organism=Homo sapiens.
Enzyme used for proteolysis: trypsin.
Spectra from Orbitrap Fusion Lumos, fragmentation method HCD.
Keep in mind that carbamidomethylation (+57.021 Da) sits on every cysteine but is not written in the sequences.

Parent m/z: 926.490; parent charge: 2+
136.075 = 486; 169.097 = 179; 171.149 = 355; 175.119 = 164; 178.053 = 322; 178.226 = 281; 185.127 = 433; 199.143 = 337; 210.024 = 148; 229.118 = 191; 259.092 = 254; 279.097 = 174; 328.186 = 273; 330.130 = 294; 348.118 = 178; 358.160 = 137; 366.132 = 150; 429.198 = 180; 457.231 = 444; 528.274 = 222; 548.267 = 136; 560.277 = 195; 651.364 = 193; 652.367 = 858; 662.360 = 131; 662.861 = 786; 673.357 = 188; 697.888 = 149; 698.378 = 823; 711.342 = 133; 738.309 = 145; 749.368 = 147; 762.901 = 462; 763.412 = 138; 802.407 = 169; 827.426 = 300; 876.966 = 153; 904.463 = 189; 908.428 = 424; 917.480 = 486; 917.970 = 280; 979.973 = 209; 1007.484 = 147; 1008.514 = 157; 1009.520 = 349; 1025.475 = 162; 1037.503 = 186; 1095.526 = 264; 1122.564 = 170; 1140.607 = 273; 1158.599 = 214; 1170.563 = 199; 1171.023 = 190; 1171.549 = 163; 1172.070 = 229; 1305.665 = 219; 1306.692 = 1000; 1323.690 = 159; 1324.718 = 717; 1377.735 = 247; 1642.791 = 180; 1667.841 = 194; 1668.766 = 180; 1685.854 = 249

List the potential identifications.
VVEEAPSIFLDAETR[Label:13C(6)15N(4)]R[Label:13C(6)15N(4)] [0.99]

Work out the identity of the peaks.
* 185.127 = y1
* 652.367 = y5
* 1140.607 = y9
* 1324.718 = y11
* 662.861 = y11 2+
* 698.378 = y12 2+
* 762.901 = y13 2+
* 827.426 = y14 2+
* 876.966 = y15 2+
* 199.143 = b2
* 328.186 = b3
* 457.231 = b4
* 528.274 = b5
* 1667.841 = b15
* 749.368 = y6-H2O
* 1009.520 = y8-H2O
* 1306.692 = y11-H2O
* 1377.735 = y12-H2O
* 171.149 = a2
* 917.480 = precursor-H2O 2+
* 917.970 = precursor-NH3 2+
* 169.097 = int AP
* 229.118 = int VE
* 259.092 = int EE
* 330.130 = int EEA
* 358.160 = int VEE
* 429.198 = int VEEA
* 673.357 = int PSIFLD

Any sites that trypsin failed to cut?
The peptide contains none.

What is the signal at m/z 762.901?
m/z 762.901 is assigned as y13 2+, that is, the last 13 residues (EAPSIFLDAETRR), charge 2+.